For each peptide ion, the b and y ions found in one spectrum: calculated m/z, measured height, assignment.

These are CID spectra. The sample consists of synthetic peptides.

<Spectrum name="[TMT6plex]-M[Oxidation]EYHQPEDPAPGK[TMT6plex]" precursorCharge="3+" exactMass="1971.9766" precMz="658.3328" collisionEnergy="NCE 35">
<mz_values>265.68 301.20 349.72 376.28 403.69 407.24 433.30 467.72 506.25 516.24 520.28 530.35 580.77 584.31 601.39 638.28 669.31 686.81 698.44 722.32 734.38 770.85 806.37 813.47 934.43 942.51 1039.56 1160.52 1275.55</mz_values>
<intensity_values>6 1 3 3 4 2 3 36 5 17 25 45 12 5 5 100 2 4 82 22 6 1 12 7 24 1 15 1 3</intensity_values>
<ion>"y3++" "y4++" "y5++" "y1" "b4++" "y6++" "y2" "b5++" "b2" "b6++" "y8++" "y3" "b7++" "y9++" "y4" "b8++" "b3" "b9++" "y5" "b10++" "y11++" "b11++" "b4" "y6" "b5" "y7" "y8" "b7" "b8"</ion>
</Spectrum>

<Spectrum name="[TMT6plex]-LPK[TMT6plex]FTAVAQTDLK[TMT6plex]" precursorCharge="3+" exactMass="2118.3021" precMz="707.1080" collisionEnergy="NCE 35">
<mz_values>343.25 376.28 399.29 472.82 489.36 523.34 537.82 558.86 604.39 608.40 643.92 661.88 758.47 797.56 815.98 833.49 840.51 872.52 889.03 904.53 944.63 1003.60 1045.68 1074.64 1116.72 1175.68 1215.79 1286.82 1322.75</mz_values>
<intensity_values>21 20 4 5 62 22 2 57 19 48 37 2 19 2 98 16 2 11 100 30 6 10 1 5 2 2 3 4 1</intensity_values>
<ion>"b1" "y1" "b3++" "b4++" "y2" "b5++" "y8++" "b6++" "y3" "b7++" "b8++" "y10++" "b10++" "b3" "b11++" "y5" "y11++" "b12++" "y12++" "y6" "b4" "y7" "b5" "y8" "b6" "y9" "b7" "b8" "y10"</ion>
</Spectrum>

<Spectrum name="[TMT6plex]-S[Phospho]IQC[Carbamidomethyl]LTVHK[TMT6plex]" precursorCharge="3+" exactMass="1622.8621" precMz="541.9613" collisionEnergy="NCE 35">
<mz_values>188.64 257.17 306.71 357.23 376.28 397.17 413.77 493.79 513.33 557.82 612.40 614.36 624.80 638.31 713.45 798.34 826.53 911.43 1012.47 1111.54</mz_values>
<intensity_values>1 34 7 16 41 7 6 43 100 2 20 12 12 13 15 12 2 7 1 2</intensity_values>
<ion>"y1++" "y2++" "y3++" "y4++" "y1" "b1" "y5++" "y6++" "y2" "y7++" "y3" "y8++" "b8++" "b3" "y4" "b4" "y5" "b5" "b6" "b7"</ion>
</Spectrum>

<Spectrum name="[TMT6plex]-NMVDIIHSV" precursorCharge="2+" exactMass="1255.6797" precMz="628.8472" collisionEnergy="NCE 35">
<mz_values>342.18 344.21 455.26 475.25 526.79 568.35 570.31 574.32 689.35 802.43 913.48 915.52 1052.58</mz_values>
<intensity_values>21 3 4 1 100 15 90 3 42 32 1 99 1</intensity_values>
<ion>"y3" "b1" "y4" "b2" "b7++" "y5" "b8++" "b3" "b4" "b5" "y8" "b6" "b7"</ion>
</Spectrum>

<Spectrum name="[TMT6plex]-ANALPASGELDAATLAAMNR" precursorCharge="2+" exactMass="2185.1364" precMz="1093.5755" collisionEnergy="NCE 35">
<mz_values>415.25 420.20 486.29 491.24 562.28 599.37 675.36 696.42 745.87 767.46 776.41 794.39 847.45 850.94 854.49 911.51 918.48 943.48 1033.51 1040.56 1146.59 1153.64 1268.67 1275.64 1332.66 1339.71 1410.74 1419.69 1490.73 1511.79 1587.78 1624.87 1695.91 1700.86 1766.95 1771.90 1885.94</mz_values>
<intensity_values>18 1 37 3 5 57 3 1 1 6 5 3 7 2 6 2 58 3 9 13 13 4 29 3 12 4 5 9 5 2 100 2 4 9 2 4 5</intensity_values>
<ion>"b2" "y3" "b3" "y4" "y5" "b4" "y6" "b5" "y15++" "b6" "y7" "y16++" "y8" "y17++" "b7" "b8" "y9" "y19++" "y10" "b9" "y11" "b10" "b11" "y12" "y13" "b12" "b13" "y14" "y15" "b14" "y16" "b15" "b16" "y17" "b17" "y18" "y19"</ion>
</Spectrum>

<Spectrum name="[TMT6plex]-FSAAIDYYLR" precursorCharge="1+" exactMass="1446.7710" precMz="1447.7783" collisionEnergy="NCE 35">
<mz_values>451.27 464.27 535.31 606.34 614.33 719.43 729.36 834.46 913.48 984.51 997.52 1071.55 1160.58 1273.67</mz_values>
<intensity_values>2 6 12 24 100 17 5 59 2 3 22 2 21 20</intensity_values>
<ion>"y3" "b2" "b3" "b4" "y4" "b5" "y5" "b6" "y7" "y8" "b7" "y9" "b8" "b9"</ion>
</Spectrum>